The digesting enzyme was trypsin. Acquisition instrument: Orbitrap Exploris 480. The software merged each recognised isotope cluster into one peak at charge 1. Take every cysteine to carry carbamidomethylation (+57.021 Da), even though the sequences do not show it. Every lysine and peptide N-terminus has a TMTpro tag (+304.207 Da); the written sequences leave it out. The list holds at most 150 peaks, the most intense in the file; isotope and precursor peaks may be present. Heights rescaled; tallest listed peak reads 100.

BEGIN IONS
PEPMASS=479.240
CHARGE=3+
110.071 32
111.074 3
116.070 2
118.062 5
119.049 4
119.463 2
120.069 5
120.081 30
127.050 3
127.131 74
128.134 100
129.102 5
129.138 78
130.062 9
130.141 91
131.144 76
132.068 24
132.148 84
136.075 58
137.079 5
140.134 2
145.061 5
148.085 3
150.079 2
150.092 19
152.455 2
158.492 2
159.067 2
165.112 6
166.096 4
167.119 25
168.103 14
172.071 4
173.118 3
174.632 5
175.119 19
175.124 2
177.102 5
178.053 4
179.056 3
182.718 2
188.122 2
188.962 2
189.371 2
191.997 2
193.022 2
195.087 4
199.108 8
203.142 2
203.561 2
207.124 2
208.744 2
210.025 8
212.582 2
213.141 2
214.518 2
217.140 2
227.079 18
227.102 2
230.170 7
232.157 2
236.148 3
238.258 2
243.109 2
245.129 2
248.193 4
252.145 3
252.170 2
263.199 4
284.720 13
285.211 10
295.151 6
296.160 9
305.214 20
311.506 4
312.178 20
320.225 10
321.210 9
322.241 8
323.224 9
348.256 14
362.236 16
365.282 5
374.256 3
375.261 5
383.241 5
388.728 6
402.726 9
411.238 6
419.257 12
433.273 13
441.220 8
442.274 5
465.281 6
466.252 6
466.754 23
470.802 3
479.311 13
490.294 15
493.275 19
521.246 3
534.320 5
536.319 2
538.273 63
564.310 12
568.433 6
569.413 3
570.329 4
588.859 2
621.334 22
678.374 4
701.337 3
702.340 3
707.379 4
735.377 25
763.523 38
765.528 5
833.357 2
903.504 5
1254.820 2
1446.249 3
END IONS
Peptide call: GMAGNYPEHR (0.99)
Modified residues: only the fixed ones | Matched intensity: 59% | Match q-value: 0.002 | Measured neutral mass: 1434.698 Da
Assigned peaks: 175.119 y1, 312.178 y2, 441.220 y3, 538.273 y4, 701.337 y5, 362.236 b1, 493.275 b2, 564.310 b3, 621.334 b4, 735.377 b5, 295.151 y2-NH3, 521.246 y4-NH3, 465.281 a2, 536.319 a3, 707.379 a5, 243.109 int AGN, 110.071 immonium H, 136.075 immonium Y, 305.214 tag ion, 127.131 tag reporter, 128.134 tag reporter, 129.138 tag reporter, 130.141 tag reporter, 131.144 tag reporter, 132.148 tag reporter, 111.074 immonium H 13C, 137.079 immonium Y 13C